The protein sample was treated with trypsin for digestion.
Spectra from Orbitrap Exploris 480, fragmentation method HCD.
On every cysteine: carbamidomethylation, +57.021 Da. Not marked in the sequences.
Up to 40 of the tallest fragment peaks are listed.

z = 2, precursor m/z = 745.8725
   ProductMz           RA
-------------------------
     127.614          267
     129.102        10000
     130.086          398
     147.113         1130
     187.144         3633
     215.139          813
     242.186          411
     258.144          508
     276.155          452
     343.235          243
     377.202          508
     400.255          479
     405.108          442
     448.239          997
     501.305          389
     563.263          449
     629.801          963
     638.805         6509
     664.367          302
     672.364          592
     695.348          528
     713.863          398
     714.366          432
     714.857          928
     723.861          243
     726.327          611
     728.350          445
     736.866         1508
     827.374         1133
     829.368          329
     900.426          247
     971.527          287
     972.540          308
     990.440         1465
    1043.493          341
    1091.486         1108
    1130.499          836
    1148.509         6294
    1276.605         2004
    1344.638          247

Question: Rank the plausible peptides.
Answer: TLKGTYTYDATEK - 0.99

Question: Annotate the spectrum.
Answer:
- 129.102: y1-H2O
- 638.805: y11^2
- 1148.509: y10
- 187.144: a2
- 1276.605: y11
- 736.866: precursor-H2O^2
- 990.440: y8
- 827.374: y7
- 147.113: y1
- 1091.486: y9
- 448.239: y4
- 629.801: y11-H2O^2
- 1130.499: y10-H2O
- 215.139: b2
- 726.327: y6
- 695.348: y12^2
- 377.202: y3
- 258.144: y2-H2O
- 400.255: b4
- 276.155: y2
- 563.263: y5
- 242.186: int. LK
- 130.086: y1-NH3
- 501.305: b5
- 1043.493: b9
- 664.367: b6
- 1344.638: b12
- 343.235: b3

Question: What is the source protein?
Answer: DUF4923 domain-containing protein (BILFYP9_02085, A0A6N2UG31, Bacteroides intestinalis), residues 117 to 129; the same sequence is also encoded elsewhere (other genes: 4).